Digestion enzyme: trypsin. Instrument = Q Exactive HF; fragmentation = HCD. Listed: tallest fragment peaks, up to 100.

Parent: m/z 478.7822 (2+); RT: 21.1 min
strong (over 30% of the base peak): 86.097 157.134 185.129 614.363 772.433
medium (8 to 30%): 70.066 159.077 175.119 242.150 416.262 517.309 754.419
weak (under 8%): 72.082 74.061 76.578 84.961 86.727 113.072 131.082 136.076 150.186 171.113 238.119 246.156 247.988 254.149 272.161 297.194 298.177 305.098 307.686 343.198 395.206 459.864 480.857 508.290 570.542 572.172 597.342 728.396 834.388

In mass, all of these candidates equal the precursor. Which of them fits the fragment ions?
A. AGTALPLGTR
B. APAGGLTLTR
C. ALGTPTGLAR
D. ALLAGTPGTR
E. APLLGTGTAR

C, peptide ALGTPTGLAR. Ion types: b and y; matched: 1 for A, 1 for B, 10 for C, 3 for D and 2 for E.

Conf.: high, 99%
Fragment matches: 70.066 imm P, 74.061 imm T, 86.097 imm L/I, 131.082 GT-28 internal, 157.134 a_2, 159.077 GT internal, 171.113 LG internal, 175.119 y_1, 185.129 b_2, 242.150 b_3, 246.156 y_2, 254.149 LGT-18 internal, 272.161 LGT internal, 307.686 y_6^2+, 343.198 b_4, 416.262 y_4, 517.309 y_5, 597.342 y_6-17, 614.363 y_6, 754.419 y_8-18, 772.433 y_8